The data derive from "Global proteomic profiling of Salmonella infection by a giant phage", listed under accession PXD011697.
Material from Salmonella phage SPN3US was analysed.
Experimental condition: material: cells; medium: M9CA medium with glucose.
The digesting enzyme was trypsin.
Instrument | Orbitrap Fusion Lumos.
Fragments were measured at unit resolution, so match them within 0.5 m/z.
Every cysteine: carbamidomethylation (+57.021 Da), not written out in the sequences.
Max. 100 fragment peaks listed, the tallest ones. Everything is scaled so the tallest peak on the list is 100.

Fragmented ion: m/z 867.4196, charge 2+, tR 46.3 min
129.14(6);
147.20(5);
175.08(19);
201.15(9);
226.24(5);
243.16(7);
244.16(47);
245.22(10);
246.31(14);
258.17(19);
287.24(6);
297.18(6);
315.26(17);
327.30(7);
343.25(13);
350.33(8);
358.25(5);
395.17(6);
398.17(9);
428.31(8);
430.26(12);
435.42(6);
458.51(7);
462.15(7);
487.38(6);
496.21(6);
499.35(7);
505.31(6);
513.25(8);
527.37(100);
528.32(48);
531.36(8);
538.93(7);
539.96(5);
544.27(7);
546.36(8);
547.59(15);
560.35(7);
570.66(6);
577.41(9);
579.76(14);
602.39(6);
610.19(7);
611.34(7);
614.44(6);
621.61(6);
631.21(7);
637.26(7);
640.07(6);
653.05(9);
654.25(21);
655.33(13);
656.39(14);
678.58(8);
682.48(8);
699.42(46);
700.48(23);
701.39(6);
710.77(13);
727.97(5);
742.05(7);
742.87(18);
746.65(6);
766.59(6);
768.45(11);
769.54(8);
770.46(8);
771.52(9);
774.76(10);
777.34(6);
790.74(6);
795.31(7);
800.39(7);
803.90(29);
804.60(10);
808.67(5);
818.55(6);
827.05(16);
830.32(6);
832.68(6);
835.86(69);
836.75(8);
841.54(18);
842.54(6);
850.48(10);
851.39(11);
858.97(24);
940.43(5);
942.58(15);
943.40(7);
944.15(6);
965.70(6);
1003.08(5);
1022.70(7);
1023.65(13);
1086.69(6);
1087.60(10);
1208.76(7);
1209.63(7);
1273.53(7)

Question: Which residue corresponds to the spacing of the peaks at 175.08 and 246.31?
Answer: The peaks are 71.23 apart, matching alanine (A) with residue mass 71.04.

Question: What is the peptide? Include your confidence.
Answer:
- ADGAM(+15.99)DAGNM(+15.99)LKPALAR, 99%

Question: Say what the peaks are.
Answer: y1 at 175.08; b3-H2O at 226.24; b3 at 244.16; y2 at 246.31; a4 at 287.24; b4-H2O at 297.18; b4 at 315.26; y4 at 430.26; b5 at 462.15; y5 at 527.37; b6 at 577.41; b13 2+ at 653.05; y7 at 768.45; y15 2+ at 774.76; y10 at 1086.69

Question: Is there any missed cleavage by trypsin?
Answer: No site was missed.

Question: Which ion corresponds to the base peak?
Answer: mz=527.37; ion=y5; description=the last 5 residues (PALAR), charge 1+

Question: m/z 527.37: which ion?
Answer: Peak at m/z 527.37, assigned y5: the last 5 residues (PALAR), charge 1+.